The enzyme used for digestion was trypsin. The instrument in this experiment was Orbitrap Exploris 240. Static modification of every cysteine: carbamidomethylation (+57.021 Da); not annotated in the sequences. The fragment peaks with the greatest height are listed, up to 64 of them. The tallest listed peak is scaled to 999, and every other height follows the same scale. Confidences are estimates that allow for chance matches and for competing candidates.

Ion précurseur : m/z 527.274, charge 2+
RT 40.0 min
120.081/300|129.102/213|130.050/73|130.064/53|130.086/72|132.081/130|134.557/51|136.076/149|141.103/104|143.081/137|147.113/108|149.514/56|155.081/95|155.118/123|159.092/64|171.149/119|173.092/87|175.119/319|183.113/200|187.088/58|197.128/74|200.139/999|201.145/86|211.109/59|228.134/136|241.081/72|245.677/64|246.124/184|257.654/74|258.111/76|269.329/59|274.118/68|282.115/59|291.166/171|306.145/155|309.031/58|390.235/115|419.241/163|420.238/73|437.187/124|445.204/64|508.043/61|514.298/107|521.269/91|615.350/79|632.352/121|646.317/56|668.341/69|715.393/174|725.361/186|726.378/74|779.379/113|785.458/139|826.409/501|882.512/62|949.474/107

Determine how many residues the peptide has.
10 residues.

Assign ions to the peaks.
y1 +K 147.113 | y3 +GS 291.166 | y4 +V 390.235 | y5 +M 521.269 | y6 +F 668.341 | y7 +G 725.361 | y8 +T 826.409 | b2 +NI 228.134 | y1-H2O 129.102 | y1-NH3 130.086 | b2-NH3 211.109 | a2 200.139 | internal TGF 306.145 | internal TGFM 437.187 | Imm-F 120.081

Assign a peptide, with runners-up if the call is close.
- NITGFMVGSK - 99%